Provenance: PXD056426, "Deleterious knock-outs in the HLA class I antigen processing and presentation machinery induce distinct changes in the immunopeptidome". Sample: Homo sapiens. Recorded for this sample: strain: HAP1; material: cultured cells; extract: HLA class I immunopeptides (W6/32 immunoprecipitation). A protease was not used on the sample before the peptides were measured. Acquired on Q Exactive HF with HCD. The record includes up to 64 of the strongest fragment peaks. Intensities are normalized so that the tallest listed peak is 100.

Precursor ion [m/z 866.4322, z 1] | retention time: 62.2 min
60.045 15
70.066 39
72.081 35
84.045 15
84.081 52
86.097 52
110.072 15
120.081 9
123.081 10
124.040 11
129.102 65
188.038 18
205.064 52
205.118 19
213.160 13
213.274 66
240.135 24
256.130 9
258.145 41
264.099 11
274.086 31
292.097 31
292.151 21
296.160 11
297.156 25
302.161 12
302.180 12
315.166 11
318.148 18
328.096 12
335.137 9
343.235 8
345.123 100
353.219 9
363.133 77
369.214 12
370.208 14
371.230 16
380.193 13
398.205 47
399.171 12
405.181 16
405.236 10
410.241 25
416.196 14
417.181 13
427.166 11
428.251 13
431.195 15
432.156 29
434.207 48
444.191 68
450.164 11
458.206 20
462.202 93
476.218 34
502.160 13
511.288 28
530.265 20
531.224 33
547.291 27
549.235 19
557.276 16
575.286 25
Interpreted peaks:
| m/z | ion |
|---|---|
| 205.118 | y2 +SV |
| 292.151 | y3 +S |
| 405.236 | y4 +I |
| 205.064 | b2 +GM[+15.9949] |
| 292.097 | b3 +S |
| 363.133 | b4 +A |
| 462.202 | b5 +V |
| 575.286 | b6 +I |
| 345.123 | b4-H2O |
| 398.205 | b5-CH4SO |
| 444.191 | b5-H2O |
| 511.288 | b6-CH4SO |
| 557.276 | b6-H2O |
| 264.099 | a3 |
| 335.137 | a4 |
| 434.207 | a5 |
| 547.291 | a6 |
| 240.135 | internal-SAV-H2O |
| 258.145 | internal-SAV |
| 371.230 | internal-SAVI |
| 405.181 | internal-M[+15.9949]SAV |
| 60.045 | imm S |
| 72.081 | imm V |
| 86.097 | imm L/I |
Interpretation: GM[+15.9949]SAVISSV (0.99)
Modified residues: oxidation on M2 | Molecular formula: C35H63N9O14S | Calculated monoisotopic mass: 865.4215 Da | Precursor mass error: +3.9 ppm | Intensity explained: 53% | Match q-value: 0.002 | Observed mass: 865.425 Da